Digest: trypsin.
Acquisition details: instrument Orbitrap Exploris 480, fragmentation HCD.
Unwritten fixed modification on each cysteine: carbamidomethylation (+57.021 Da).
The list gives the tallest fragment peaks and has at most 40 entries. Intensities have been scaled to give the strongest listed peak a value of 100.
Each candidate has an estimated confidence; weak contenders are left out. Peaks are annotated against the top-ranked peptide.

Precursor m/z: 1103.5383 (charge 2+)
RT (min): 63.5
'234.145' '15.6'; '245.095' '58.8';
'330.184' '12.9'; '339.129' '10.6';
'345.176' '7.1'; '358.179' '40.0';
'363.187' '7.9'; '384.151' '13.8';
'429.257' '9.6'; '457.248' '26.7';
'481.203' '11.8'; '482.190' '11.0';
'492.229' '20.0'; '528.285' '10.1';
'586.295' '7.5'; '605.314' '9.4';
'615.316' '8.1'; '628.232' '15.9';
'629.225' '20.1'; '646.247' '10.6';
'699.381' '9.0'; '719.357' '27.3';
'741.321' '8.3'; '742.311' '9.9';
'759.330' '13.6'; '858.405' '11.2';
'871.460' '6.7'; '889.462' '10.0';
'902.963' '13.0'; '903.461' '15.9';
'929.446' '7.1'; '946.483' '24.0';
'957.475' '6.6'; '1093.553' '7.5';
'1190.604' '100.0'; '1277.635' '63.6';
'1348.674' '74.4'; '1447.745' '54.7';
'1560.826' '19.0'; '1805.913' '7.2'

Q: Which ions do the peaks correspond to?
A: 234.145 y2 | 363.187 y3 | 492.229 y4 | 605.314 y5 | 719.357 y6 | 889.462 y8 | 946.483 y9 | 1093.553 y10 | 1190.604 y11 | 1277.635 y12 | 1348.674 y13 | 1447.745 y14 | 1560.826 y15 | 902.963 y17²⁺ | 646.247 b6 | 759.330 b7 | 858.405 b8 | 929.446 b9 | 345.176 y3-H2O | 871.460 y8-H2O | 384.151 b4-H2O | 481.203 b5-H2O | 482.190 b5-NH3 | 629.225 b6-NH3 | 741.321 b7-H2O | 742.311 b7-NH3 | 245.095 int. PM(+15.99) | 358.179 int. PM(+15.99)I | 457.248 int. PM(+15.99)IV | 528.285 int. PM(+15.99)IVA | 586.295 int. PFGGIN | 615.316 int. PM(+15.99)IVAS | 903.461 y17²⁺ M+1

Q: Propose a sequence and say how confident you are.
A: ETGNPM(+15.99)IVASPFGGINIEESK
How sure: 0.99
Lower-ranked matches: nothing close

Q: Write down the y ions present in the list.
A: y2, y3, y4, y5, y6, y8, y9, y10, y11, y12, y13, y14, y15 and y17.